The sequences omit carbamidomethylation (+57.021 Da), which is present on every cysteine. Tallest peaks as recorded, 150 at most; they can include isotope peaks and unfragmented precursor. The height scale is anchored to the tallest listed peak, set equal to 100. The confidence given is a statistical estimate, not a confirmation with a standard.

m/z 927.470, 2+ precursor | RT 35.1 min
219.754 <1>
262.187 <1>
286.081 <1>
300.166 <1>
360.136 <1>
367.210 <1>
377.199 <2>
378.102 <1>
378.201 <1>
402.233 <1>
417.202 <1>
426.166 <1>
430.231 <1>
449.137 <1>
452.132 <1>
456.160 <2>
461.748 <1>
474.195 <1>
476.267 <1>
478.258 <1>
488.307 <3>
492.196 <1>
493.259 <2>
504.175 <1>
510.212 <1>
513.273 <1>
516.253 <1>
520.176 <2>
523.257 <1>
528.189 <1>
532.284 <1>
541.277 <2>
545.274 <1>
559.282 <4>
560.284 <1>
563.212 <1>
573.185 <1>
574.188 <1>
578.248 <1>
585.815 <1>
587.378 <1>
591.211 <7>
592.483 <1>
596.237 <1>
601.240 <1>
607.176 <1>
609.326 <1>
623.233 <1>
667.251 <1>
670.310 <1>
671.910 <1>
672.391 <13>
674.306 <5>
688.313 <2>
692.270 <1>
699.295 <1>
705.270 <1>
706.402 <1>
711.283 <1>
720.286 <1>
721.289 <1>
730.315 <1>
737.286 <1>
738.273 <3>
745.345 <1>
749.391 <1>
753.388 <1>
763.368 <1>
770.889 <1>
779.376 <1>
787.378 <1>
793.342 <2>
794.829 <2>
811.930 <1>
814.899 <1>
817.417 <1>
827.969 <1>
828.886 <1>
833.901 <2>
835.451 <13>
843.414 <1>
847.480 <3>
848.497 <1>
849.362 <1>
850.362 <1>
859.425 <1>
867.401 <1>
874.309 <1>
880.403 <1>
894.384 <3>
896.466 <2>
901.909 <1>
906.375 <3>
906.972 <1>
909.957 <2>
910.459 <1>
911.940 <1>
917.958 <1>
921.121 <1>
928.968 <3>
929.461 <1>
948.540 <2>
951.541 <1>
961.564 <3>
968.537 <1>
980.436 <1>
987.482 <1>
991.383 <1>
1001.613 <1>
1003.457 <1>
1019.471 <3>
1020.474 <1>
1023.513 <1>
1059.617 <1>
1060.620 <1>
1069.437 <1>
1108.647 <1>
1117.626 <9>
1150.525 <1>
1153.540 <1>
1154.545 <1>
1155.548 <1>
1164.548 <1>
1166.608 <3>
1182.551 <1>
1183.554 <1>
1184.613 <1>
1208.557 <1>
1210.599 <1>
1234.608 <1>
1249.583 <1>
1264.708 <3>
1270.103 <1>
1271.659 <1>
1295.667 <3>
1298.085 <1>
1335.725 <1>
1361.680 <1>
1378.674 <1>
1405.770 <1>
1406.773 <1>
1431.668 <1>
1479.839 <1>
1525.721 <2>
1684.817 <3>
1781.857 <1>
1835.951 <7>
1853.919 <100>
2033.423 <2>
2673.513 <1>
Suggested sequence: GLGTTEEW(+31.99)IYPVVMAR (probable, 90%)
Modifications: dioxidation on W8
Share of listed intensity explained: 52%
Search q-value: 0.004
Observed mass: 1852.925 Da
Order taken from the database: G1-T4, P11-V12, M14-R16
Marked peaks: 377.199 [y3], 378.201 [y3+i], 430.231 [b5], 476.267 [y4], 559.282 [b6], 560.284 [b6+i], 670.310 [b7-H2O], 672.391 [y6], 688.313 [b7], 763.368 [y12^2], 833.901 [y14-NH3^2], 835.451 [y7], 906.375 [b8], 948.540 [y8], 1019.471 [b9], 1020.474 [b9+i], 1154.545 [a10], 1155.548 [a10+i], 1164.548 [b10-H2O], 1166.608 [y9], 1182.551 [b10], 1183.554 [b10+i], 1295.667 [y10], 1378.674 [b12], 1525.721 [y12], 1853.919 [prec]

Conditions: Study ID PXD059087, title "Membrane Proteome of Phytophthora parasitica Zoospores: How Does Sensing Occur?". Organism(s): Phytophthora nicotianae. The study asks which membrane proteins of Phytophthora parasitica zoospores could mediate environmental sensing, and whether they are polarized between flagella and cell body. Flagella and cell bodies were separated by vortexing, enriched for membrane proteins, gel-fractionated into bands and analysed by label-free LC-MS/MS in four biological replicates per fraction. Sample details: material: zoospore flagella membrane fraction; time: zoospore stage; medium: V8 liquid medium, then 2% water agar for 7 days, zoospores released in water; extract: membrane-enriched (Mem-PER), SDS-PAGE gel band in-gel tryptic digest. Proteins were cut into peptides with trypsin. Analysis was carried out on timsTOF Pro.